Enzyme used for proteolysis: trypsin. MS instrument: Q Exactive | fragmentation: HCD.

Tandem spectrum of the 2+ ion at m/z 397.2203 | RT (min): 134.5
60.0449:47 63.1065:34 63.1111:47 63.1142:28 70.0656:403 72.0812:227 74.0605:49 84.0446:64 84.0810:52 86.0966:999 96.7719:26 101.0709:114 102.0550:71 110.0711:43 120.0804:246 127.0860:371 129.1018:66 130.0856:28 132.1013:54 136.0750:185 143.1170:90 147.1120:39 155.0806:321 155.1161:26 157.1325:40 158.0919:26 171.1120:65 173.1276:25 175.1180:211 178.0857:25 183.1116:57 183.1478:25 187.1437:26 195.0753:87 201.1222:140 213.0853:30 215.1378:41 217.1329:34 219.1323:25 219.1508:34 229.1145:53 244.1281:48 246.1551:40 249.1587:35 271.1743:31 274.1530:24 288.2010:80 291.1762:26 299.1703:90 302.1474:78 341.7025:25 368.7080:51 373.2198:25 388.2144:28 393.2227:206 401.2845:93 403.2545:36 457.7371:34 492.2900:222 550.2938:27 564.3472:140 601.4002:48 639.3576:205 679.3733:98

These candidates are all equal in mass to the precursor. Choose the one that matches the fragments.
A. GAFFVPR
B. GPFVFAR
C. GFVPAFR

Result: B, GPFVFAR.

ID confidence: fairly high
Assigned peaks:
ion	m/z
immonium P	70.0656
immonium V	72.0812
immonium F	120.0804
a2	127.0860
b2	155.0806
y1-NH3	158.0919
y1	175.1180
y2	246.1551
a3	274.1530
b3	302.1474
y6++	368.7080
precursor-H2O++	388.2144
y3	393.2227
y4	492.2900
y5	639.3576